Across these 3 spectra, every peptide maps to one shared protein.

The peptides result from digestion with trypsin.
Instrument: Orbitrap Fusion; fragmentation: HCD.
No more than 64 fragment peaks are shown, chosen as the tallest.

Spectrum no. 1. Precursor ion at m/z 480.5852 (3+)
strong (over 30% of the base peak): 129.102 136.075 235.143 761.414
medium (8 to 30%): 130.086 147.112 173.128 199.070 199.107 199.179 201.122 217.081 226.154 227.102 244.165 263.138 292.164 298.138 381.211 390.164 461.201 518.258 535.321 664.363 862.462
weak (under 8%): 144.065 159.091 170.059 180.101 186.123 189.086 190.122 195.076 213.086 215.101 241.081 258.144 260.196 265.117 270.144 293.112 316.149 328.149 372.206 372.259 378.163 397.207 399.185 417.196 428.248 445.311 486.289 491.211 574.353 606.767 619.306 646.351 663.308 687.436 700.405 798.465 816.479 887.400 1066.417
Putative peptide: YVDTVTPEYKPK (near certain)
Annotated peaks:
y1-H2O: 129.102
y1-NH3: 130.086
immonium Y: 136.075
y1: 147.112
int(TV-CO): 173.128
int(DT-CO): 189.086
int(DT-H2O): 199.070
int(TP): 199.107
int(TV): 201.122
int(VD): 215.101
int(DT): 217.081
y2-H2O: 226.154
int(PE): 227.102
a2: 235.143
y2: 244.165
b2: 263.138
int(EY-CO): 265.117
int(YK): 292.164
int(EY): 293.112
int(VDT-H2O): 298.138
int(VDT): 316.149
int(TPE): 328.149
y6-H2O 2+: 372.206
y3: 372.259
b3: 378.163
y6 2+: 381.211
int(PEY): 390.164
int(DTVT): 417.196
b4-H2O: 461.201
int(TPEY): 491.211
int(PEYK): 518.258
y4: 535.321
y5-H2O: 646.351
y5: 664.363
y6: 761.414
y7: 862.462

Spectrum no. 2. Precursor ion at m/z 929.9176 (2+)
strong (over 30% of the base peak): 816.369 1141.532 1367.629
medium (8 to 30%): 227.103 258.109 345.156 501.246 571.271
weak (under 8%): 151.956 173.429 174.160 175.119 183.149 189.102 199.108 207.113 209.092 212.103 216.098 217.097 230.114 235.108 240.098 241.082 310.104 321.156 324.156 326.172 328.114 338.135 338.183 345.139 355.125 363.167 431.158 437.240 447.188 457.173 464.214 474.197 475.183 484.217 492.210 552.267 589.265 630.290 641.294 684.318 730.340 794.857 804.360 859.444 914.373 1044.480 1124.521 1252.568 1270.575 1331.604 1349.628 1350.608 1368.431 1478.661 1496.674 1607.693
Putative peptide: FSQEPEPIDWEYYR (near certain)
Annotated peaks:
y1: 175.119
int(EP-CO): 199.108
a2: 207.113
int(EP-H2O): 209.092
int(SQ): 216.098
b2-H2O: 217.097
int(EP): 227.103
int(QE-CO): 230.114
b2: 235.108
int(QE-H2O): 240.098
int(QE): 258.109
y2-NH3: 321.156
int(PEP): 324.156
int(PID): 326.172
y2: 338.183
int(SQE): 345.139
b3-H2O: 345.156
b3: 363.167
int(DWE): 431.158
int(PEPI): 437.240
a4: 464.214
b4-H2O: 474.197
b4-NH3: 475.183
y3-NH3: 484.217
b4: 492.210
y3: 501.246
int(PEPID): 552.267
y8 2+: 571.271
b5: 589.265
y4: 630.290
int(PIDWE): 641.294
y10 2+: 684.318
y12-NH3 2+: 804.360
y5: 816.369
y6-NH3: 914.373
y7: 1044.480
y8: 1141.532
y9-H2O: 1252.568
y9: 1270.575
y10-H2O: 1349.628
y10-NH3: 1350.608
y10: 1367.629
y11-H2O: 1478.661
y11: 1496.674
y12-NH3: 1607.693

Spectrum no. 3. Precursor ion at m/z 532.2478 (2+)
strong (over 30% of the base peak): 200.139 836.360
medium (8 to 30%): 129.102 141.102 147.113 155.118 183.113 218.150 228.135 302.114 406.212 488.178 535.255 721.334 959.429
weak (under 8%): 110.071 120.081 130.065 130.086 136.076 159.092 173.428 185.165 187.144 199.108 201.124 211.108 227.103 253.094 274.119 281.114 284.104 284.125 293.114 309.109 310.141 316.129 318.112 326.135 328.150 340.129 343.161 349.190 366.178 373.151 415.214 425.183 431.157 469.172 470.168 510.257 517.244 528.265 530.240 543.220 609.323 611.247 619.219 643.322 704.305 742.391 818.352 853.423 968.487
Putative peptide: NIDWEGMAK (near certain)
Annotated peaks:
y1-H2O: 129.102
y1-NH3: 130.086
y1: 147.113
immonium W: 159.092
a2: 200.139
y2-NH3: 201.124
b2-NH3: 211.108
y2: 218.150
b2: 228.135
int(DW-CO): 274.119
int(DW): 302.114
int(WE): 316.129
int(EGM): 318.112
b3-NH3: 326.135
b3: 343.161
y3: 349.190
int(WEG): 373.151
y4: 406.212
int(DWE): 431.157
int(DWEG): 488.178
y5-H2O: 517.244
y5: 535.255
y6-NH3: 704.305
y6: 721.334
y7-H2O: 818.352
y7: 836.360

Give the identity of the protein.
ATP synthase subunit d, mitochondrial (BVRB_9g225490, A0A0J8B972, Beta vulgaris).

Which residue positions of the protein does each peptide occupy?
NIDWEGMAK (18-26), FSQEPEPIDWEYYR (55-68), YVDTVTPEYKPK (91-102).

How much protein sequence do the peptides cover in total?
The sequence coverage is 35 of 168 residues, equal to 21%.